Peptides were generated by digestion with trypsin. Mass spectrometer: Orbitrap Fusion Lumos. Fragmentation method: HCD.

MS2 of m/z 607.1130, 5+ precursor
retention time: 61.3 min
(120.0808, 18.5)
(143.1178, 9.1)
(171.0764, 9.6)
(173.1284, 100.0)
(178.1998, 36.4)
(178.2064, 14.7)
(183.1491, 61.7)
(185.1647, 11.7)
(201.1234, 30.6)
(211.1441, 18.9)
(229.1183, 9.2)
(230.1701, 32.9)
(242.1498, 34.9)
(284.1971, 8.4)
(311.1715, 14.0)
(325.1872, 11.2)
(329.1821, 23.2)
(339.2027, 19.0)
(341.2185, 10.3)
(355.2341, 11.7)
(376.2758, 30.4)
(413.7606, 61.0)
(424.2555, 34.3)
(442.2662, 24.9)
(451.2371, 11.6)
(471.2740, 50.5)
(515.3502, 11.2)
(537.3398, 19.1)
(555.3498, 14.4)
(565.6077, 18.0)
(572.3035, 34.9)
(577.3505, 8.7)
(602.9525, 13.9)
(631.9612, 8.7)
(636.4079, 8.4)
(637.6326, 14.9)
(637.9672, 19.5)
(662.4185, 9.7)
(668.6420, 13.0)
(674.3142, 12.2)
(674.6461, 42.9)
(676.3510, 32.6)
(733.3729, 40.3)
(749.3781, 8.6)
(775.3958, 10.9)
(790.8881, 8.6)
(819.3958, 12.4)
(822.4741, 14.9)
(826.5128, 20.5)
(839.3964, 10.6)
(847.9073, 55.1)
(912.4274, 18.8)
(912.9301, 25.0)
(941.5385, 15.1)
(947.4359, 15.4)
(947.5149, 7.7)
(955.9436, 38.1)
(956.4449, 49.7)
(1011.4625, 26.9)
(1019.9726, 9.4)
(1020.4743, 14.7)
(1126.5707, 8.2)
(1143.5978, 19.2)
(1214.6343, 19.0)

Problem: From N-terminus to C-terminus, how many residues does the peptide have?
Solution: The peptide has 26 residues.

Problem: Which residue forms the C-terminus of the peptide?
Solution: It is lysine (K).

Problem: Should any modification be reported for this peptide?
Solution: Yes - a TMT 6/10/11-plex tag on K26.

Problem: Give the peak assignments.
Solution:
y1 +K[TMT6plex]	376.2758
y4 +FFR	826.5128
y4++	413.7606
y5 +D	941.5385
y5++	471.2740
y7 +SD	1143.5978
y7++	572.3035
y8 +A	1214.6343
y9++ +H	676.3510
y9+++	451.2371
y10++ +N	733.3729
y11++ +D	790.8881
y12++ +G	819.3958
y13++ +G	847.9073
y13+++	565.6077
y14++ +E	912.4274
y15++ +S	955.9436
y15+++	637.6326
y16++ +Q	1019.9726
b2 +TV	201.1234
b4 +AG	329.1821
b5 +I	442.2662
b6 +I	555.3498
y2-NH3	515.3502
y3-NH3	662.4185
y7-NH3	1126.5707
y13-NH3++	839.3964
y15-NH3++	947.4359
y16-NH3++	1011.4625
b4-H2O	311.1715
b5-H2O	424.2555
b6-H2O	537.3398
b7-H2O	636.4079
a2	173.1284
internal PI-CO	183.1491
internal PI	211.1441
internal VE	229.1183
internal IQ	242.1498
internal GII	284.1971
internal PIQ	339.2027
internal VAGI	341.2185
internal AGII	355.2341
imm(F)	120.0808
cleaved tag	230.1701
y15+++ M+1	637.9672
y14++ M+1	912.9301
y15++ M+1	956.4449
y16++ M+1	1020.4743

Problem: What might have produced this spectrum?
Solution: TVAGIIVEPIQSEGGDNHASDDFFRK[TMT6plex] 0.99

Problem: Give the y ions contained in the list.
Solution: y1, y4, y5, y7, y8, y9, y10, y11, y12, y13, y14, y15 and y16.

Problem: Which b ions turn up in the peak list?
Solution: b2, b4, b5 and b6.

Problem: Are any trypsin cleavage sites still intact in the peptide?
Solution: Missed cleavages: 1; C-terminal to R25.

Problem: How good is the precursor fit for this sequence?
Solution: +1.2 ppm, based on a calculated m/z of 607.1123.